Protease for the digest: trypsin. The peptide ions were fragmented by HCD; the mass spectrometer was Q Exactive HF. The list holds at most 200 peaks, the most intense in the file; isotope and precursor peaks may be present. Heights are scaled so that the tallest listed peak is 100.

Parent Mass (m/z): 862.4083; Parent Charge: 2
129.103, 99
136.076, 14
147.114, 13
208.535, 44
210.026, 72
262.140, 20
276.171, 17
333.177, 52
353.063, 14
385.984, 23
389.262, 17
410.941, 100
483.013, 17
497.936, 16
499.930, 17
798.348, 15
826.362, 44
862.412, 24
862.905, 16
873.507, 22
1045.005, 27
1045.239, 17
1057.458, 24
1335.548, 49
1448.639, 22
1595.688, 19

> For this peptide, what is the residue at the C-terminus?
Lysine, written K.

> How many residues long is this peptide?
The peptide has 14 residues.

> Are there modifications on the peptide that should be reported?
No modifications to list.

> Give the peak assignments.
147.114 y1, 262.140 y2, 333.177 y3, 826.362 y7, 1057.458 y9, 1335.548 y11, 1448.639 y12, 1595.688 y13, 798.348 y13^2+, 276.171 b2, 389.262 b3, 129.103 y1-H2O, 136.076 immonium Y

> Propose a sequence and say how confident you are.
#1 KFIDYCKSNYEADK 99%

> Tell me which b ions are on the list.
b2 and b3.

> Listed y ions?
y1, y2, y3, y7, y9, y11, y12 and y13.